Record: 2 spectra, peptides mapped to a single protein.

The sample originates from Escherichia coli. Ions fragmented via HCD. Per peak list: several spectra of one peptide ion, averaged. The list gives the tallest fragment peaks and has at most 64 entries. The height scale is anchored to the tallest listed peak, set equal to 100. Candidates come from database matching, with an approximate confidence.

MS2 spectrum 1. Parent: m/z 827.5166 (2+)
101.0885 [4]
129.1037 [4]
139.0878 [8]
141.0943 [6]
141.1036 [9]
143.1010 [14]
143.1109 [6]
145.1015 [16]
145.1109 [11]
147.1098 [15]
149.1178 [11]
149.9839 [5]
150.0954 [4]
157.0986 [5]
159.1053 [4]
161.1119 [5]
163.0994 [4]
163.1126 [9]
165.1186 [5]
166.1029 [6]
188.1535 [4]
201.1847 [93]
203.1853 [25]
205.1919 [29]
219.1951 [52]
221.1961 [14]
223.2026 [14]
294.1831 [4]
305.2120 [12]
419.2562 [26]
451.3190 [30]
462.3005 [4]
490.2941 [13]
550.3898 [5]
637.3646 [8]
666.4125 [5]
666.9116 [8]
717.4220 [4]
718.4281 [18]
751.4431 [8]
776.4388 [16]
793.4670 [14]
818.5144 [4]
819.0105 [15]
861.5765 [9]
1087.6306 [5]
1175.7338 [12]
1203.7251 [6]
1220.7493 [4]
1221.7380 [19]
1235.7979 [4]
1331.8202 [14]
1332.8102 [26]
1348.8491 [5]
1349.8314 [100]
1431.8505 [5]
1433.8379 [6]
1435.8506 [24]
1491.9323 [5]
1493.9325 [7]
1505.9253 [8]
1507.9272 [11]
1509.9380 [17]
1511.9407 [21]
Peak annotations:
y1 +K(+304.21) 451.3190
y2 +V 550.3898
y5 +PLT 861.5765
y8 +AFR 1235.7979
b1 +(+304.21)-N 419.2562
b2 +A 490.2941
b3 +F 637.3646
b4 +R 793.4670
b8 1203.7251
b4-NH3 776.4388
b7-NH3 1087.6306
a2 462.3005
a8 1175.7338
p-H2O^2 818.5144
p-NH3^2 819.0105
intact tag 305.2120
Top candidate: (+304.21)-NAFRPLTVK(+304.21)
Estimated confidence: 0.99

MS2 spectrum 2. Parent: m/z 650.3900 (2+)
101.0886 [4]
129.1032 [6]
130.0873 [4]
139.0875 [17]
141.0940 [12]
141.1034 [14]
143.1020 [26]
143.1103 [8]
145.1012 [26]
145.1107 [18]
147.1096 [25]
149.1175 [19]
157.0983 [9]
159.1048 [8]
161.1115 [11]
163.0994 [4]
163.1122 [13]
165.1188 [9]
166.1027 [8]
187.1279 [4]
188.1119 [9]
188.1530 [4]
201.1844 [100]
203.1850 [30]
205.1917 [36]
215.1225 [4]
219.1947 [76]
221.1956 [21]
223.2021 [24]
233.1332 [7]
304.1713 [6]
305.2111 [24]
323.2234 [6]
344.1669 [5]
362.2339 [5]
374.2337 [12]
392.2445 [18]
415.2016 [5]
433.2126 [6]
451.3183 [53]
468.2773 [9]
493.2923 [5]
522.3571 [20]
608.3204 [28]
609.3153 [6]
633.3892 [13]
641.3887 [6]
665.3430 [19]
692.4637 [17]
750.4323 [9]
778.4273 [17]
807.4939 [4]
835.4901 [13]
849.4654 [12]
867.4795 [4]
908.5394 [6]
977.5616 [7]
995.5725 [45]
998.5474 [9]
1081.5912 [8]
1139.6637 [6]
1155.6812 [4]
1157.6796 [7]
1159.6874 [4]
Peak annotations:
y1 +K(+304.21) 451.3183
y2 +A 522.3571
y4 +GI 692.4637
y5 +D 807.4939
y6 +T 908.5394
b1 +(+304.21)-S 392.2445
b2 +T 493.2923
b3 +D 608.3204
b4 +G 665.3430
b5 +I 778.4273
b6 +A 849.4654
a5 750.4323
p-H2O^2 641.3887
intact tag 305.2111
b3 M+1 609.3153
Top candidate: (+304.21)-STDGIAK(+304.21)
Estimated confidence: 0.99

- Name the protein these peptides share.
  1,4-dihydroxy-2-naphthoyl-CoA synthase (menB, P0ABU0).

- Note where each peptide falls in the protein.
  STDGIAK (30-36), NAFRPLTVK (46-54).

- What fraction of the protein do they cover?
  Covered residues: 16/285 (6%).